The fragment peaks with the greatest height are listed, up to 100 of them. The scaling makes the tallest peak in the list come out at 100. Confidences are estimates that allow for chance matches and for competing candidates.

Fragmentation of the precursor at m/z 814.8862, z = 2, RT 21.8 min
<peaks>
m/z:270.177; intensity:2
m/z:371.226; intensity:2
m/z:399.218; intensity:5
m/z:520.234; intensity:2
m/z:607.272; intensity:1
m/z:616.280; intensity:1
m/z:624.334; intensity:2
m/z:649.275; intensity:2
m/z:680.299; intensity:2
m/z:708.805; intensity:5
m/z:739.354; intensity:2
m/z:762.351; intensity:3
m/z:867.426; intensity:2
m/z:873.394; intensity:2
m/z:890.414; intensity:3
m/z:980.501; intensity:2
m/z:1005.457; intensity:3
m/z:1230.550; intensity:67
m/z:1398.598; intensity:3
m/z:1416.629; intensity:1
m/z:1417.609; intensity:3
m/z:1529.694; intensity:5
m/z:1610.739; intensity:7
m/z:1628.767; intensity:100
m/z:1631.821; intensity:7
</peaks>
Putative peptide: VLGEPQDQLEDETR (99%)
Modifications: none; Elemental formula: C67H109N19O28; Theoretical neutral mass: 1627.7689 Da; Share of listed intensity explained: 92%; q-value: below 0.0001; Source protein: Importin N-terminal domain-containing protein (PDIGIT_LOCUS5063, A0A9W4XKM9); Observed mass: 1627.758 Da
Peak identities: 1628.767 [parent]; 1230.550 [y10]; 708.805 [y12 2+]; 399.218 [b4]; 1529.694 [y13]; 1005.457 [y8]; 890.414 [y7]; 1398.598 [y12-H2O]; 762.351 [y6]; 371.226 [a4]; 680.299 [y11 2+]; 649.275 [y5]; 520.234 [y4]; 270.177 [b3]; 980.501 [b9]; 867.426 [b8]; 873.394 [y7-NH3]; 739.354 [b7]; 624.334 [b6]; 1416.629 [y12]; 607.272 [y10-NH3 2+]

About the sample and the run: The sample comes from Periconia digitata. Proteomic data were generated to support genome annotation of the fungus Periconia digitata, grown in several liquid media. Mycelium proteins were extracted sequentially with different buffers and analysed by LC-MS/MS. Conditions of this sample: strain: Y3 (CNCM I-4278); material: mycelium. Cleavage enzyme: trypsin. Source instrument: timsTOF Pro.